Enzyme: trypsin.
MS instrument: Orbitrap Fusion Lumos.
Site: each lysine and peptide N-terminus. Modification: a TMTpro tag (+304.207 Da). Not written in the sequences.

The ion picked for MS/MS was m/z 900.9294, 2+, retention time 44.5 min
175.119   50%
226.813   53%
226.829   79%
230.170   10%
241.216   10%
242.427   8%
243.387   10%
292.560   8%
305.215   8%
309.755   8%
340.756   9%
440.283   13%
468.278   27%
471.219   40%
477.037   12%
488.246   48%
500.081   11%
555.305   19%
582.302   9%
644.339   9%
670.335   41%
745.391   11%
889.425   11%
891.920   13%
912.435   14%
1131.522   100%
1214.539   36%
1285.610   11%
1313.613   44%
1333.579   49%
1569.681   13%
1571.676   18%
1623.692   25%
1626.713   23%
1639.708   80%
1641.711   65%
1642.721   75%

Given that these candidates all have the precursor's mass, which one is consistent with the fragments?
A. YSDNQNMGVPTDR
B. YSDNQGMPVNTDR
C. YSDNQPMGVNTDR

A

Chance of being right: 99%
Identified fragments:
y10 1131.522
y1 175.119
y12 1333.579
y4 488.246
b9 1313.613
b3 670.335
y4-17 471.219
b8 1214.539
b1 468.278
b2 555.305
b5 912.435
a1 440.283
parent-18^2 891.920
a9 1285.610
y8 889.425
y6 644.339
intact tag 305.215